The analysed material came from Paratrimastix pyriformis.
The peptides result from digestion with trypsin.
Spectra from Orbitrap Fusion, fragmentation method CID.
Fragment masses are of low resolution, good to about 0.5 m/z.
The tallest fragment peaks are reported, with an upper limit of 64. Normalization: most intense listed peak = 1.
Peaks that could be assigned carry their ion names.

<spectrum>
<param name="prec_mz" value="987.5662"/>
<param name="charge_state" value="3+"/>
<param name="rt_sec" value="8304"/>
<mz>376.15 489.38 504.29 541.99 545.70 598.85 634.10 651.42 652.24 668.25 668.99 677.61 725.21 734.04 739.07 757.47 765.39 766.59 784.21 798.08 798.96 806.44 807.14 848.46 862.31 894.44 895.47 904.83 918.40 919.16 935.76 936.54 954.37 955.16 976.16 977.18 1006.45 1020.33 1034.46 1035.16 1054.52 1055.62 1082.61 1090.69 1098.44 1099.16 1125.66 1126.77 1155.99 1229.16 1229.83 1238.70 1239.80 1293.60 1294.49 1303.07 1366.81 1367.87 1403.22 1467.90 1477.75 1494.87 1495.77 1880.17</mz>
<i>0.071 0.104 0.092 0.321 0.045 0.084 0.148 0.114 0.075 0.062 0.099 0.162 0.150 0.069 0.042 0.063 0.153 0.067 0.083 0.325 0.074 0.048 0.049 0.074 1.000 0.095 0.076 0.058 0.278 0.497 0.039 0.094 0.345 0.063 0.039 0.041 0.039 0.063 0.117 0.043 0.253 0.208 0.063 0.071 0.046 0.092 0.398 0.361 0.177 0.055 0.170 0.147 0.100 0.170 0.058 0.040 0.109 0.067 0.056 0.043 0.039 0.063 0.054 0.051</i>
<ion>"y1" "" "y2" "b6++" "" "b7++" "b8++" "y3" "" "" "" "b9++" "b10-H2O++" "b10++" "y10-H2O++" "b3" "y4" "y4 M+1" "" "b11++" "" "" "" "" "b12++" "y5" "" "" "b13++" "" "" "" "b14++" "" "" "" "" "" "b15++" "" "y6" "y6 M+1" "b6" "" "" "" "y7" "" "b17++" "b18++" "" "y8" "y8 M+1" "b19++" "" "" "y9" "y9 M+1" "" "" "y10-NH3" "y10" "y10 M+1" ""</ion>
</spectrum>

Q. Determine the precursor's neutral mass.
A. 2959.677 Da, obtained as 3 × (m/z − 1.00728).

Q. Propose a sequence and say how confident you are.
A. (tmt)-LGK(tmt)PIDIASIQQIAC(cam)ENFQK(tmt) (confidence 0.99)

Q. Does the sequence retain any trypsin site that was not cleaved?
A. The peptide contains none.